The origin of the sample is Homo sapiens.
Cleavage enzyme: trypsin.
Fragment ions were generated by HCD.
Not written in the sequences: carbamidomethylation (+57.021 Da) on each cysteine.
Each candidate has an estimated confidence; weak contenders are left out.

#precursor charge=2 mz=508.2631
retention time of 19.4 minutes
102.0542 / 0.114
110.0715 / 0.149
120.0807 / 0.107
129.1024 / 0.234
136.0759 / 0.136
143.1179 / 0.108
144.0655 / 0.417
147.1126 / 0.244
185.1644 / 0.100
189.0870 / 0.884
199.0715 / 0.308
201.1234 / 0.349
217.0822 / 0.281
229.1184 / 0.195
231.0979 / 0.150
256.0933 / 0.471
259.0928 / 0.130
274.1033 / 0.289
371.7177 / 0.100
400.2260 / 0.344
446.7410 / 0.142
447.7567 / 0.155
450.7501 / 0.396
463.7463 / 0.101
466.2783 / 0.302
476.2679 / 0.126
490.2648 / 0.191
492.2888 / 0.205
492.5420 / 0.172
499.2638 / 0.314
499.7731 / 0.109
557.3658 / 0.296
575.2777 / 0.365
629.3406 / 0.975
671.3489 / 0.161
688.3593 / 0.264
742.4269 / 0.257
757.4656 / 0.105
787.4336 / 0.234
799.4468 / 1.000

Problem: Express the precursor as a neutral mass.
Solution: 1014.512 Da, calculated as (m/z − 1.00728) × 2.

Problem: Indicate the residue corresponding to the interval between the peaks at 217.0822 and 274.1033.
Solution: That is a gap of 57.0211, so it matches glycine (G) (residue mass 57.0215).

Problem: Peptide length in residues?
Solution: Its length is 8 residues.

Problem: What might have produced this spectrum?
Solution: DTGLYYRK
Estimated confidence: 99%
Lower-ranked matches: none

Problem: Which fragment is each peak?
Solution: y1-H2O = 129.1024 | Imm-Y = 136.0759 | y1 = 147.1126 | a2 = 189.0870 | b2-H2O = 199.0715 | b2 = 217.0822 | b3-H2O = 256.0933 | b3 = 274.1033 | y5++ = 371.7177 | y6++ = 400.2260 | y7++ = 450.7501 | y3 = 466.2783 | precursor-H2O++ = 499.2638 | y4 = 629.3406 | y5 = 742.4269 | y6 = 799.4468

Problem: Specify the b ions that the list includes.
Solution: b2 and b3.